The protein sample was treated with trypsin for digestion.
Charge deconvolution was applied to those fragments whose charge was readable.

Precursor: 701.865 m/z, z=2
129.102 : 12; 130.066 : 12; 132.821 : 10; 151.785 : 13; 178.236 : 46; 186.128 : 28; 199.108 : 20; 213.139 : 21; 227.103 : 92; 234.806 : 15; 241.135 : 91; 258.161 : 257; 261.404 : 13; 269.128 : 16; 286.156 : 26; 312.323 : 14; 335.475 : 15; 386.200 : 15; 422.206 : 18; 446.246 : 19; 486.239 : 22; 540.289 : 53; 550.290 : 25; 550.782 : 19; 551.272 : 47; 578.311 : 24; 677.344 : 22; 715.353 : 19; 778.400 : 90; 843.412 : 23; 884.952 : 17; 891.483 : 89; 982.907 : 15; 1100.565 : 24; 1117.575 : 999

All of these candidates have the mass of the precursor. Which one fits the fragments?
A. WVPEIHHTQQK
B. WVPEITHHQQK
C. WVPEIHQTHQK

(B)

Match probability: 0.99
Annotated peaks: 1117.575 y9, 258.161 a2, 227.103 internal PE, 778.400 y6, 891.483 y7, 540.289 y4, 286.156 b2, 550.290 y9-H2O²⁺, 1100.565 y9-NH3, 677.344 y5, 199.108 internal PE-CO, 715.353 internal PEITHH, 550.782 y9-NH3²⁺, 446.246 y7²⁺, 386.200 y3-NH3, 129.102 y1-H2O